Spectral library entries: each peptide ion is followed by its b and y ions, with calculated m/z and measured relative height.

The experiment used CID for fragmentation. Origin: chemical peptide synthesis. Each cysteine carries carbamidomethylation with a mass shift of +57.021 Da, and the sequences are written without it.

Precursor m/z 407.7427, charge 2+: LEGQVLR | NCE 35
- 175.119 (I=5) (y1+)
- 243.134 (I=43) (b2+)
- 288.203 (I=6) (y2+)
- 300.155 (I=2) (b3+)
- 387.271 (I=9) (y3+)
- 428.214 (I=3) (b4+)
- 515.330 (I=3) (y4+)
- 527.282 (I=2) (b5+)
- 572.352 (I=100) (y5+)
- 640.366 (I=3) (b6+)
- 701.394 (I=11) (y6+)

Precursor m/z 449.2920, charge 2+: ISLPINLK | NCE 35
- 201.123 (I=21) (b2+)
- 292.692 (I=2) (y5++)
- 314.207 (I=6) (b3+)
- 349.234 (I=30) (y6++)
- 374.240 (I=1) (y3+)
- 411.260 (I=1) (b4+)
- 487.324 (I=2) (y4+)
- 524.344 (I=2) (b5+)
- 584.377 (I=100) (y5+)
- 697.461 (I=56) (y6+)
- 784.493 (I=19) (y7+)

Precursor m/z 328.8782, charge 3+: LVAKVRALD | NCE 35
- 134.045 (I=2) (y1+)
- 213.160 (I=9) (b2+)
- 386.737 (I=100) (y7++)
- 426.295 (I=3) (b8++)
- 436.272 (I=30) (y8++)
- 573.336 (I=2) (y5+)

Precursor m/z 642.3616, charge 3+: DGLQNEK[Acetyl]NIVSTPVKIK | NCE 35
- 286.140 (I=11) (b3+)
- 292.710 (I=2) (y5++)
- 343.234 (I=2) (y6++)
- 386.750 (I=2) (y7++)
- 414.198 (I=4) (b4+)
- 436.284 (I=3) (y8++)
- 471.220 (I=2) (b8++)
- 492.826 (I=1) (y9++)
- 527.762 (I=6) (b9++)
- 528.241 (I=4) (b5+)
- 549.848 (I=6) (y10++)
- 577.296 (I=4) (b10++)
- 584.413 (I=7) (y5+)
- 634.900 (I=28) (y11++)
- 657.284 (I=1) (b6+)
- 685.461 (I=3) (y6+)
- 699.422 (I=18) (y12++)
- 756.443 (I=88) (y13++)
- 772.493 (I=14) (y7+)
- 820.473 (I=100) (y14++)
- 827.389 (I=2) (b7+)
- 833.444 (I=2) (b15++)
- 871.561 (I=8) (y8+)
- 877.015 (I=3) (y15++)
- 889.986 (I=4) (b16++)
- 941.432 (I=3) (b8+)
- 1054.516 (I=4) (b9+)
- 1153.585 (I=1) (b10+)